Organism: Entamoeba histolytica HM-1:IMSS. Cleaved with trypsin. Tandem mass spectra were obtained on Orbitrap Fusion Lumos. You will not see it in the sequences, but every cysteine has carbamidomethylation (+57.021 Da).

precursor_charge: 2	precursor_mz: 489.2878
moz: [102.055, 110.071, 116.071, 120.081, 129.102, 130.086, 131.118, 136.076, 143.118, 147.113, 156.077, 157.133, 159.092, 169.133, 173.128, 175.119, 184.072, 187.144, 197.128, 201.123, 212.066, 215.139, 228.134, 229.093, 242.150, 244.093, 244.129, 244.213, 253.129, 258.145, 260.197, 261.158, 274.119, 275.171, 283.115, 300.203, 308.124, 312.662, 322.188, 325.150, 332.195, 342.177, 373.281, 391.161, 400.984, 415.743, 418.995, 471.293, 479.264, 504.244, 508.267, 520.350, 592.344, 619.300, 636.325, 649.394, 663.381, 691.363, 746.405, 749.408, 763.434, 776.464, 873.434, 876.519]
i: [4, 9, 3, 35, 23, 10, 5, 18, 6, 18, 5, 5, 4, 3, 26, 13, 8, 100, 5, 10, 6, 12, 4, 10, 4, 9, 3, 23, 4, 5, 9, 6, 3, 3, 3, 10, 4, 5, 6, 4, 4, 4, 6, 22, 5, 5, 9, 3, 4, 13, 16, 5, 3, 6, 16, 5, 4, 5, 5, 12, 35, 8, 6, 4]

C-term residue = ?
Residue: lysine (K).

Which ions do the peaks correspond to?
- y1 +K, 147.113
- y2 +I, 260.197
- y3 +L, 373.281
- y4 +F, 520.350
- y5 +E, 649.394
- y6 +N, 763.434
- y7 +L, 876.519
- b2 +TL, 215.139
- y1-H2O, 129.102
- y1-NH3, 130.086
- y6-NH3, 746.405
- b2-H2O, 197.128
- a2, 187.144
- internal NEF, 391.161
- internal LNEF, 504.244
- imm E, 102.055
- imm F, 120.081

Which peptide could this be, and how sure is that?
TLNEFLIK (confident, 99%)